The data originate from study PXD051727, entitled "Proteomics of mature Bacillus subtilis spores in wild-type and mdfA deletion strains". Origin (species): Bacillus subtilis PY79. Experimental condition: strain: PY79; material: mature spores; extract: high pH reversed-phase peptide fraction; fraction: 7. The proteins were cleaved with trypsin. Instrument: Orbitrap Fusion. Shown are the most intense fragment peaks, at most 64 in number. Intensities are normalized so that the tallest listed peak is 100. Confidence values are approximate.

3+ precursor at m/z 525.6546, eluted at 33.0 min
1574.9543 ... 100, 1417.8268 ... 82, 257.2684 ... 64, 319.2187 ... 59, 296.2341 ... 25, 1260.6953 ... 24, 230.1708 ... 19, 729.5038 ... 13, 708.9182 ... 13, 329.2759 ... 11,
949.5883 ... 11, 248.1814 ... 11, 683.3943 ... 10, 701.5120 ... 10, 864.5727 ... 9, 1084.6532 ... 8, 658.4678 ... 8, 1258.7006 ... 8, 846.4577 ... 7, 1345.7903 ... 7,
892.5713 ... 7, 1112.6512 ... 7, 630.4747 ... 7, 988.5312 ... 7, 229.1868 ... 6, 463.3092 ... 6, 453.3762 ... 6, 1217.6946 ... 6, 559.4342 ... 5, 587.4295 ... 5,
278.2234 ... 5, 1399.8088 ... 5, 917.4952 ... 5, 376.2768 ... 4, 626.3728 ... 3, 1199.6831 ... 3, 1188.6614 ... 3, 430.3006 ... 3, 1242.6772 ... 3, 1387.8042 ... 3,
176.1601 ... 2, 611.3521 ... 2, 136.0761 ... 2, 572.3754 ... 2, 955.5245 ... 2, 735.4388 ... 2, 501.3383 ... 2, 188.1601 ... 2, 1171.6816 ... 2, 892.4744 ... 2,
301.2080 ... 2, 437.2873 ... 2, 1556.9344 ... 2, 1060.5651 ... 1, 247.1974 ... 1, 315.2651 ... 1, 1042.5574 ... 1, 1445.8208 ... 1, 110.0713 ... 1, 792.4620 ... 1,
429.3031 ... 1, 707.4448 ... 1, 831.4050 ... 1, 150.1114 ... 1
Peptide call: [TMT6plex]-K[TMT6plex]AAYGYSK[TMT6plex], probability 0.99
Modified residues: a TMT 6/10/11-plex tag on the N-terminus, a TMT 6/10/11-plex tag on K1 and a TMT 6/10/11-plex tag on K8
Molecular formula: C65[13C]12H122N13[15N]3O18
Error: -1.1 ppm
Bond coverage: 7 of 7
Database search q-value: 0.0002
Source protein: N-acetylmuramyl-L-alanine amidase (amiE, O05213)
Residues: 80-87
Taxon: Bacillus subtilis
Order not fixed by the main ion series: none
Explained peaks:
imm(Y)	136.0761
tag ion	230.1708
y1	376.2768
y2	463.3092
a1	559.4342
b1	587.4295
y3	626.3728
a2	630.4747
b2	658.4678
y4	683.3943
a3	701.5120
b3	729.5038
y5	846.4577
a4	864.5727
b4	892.5713
y6	917.4952
b5	949.5883
y7	988.5312
a6	1084.6532
b6	1112.6512
b7	1199.6831
prec	1574.9543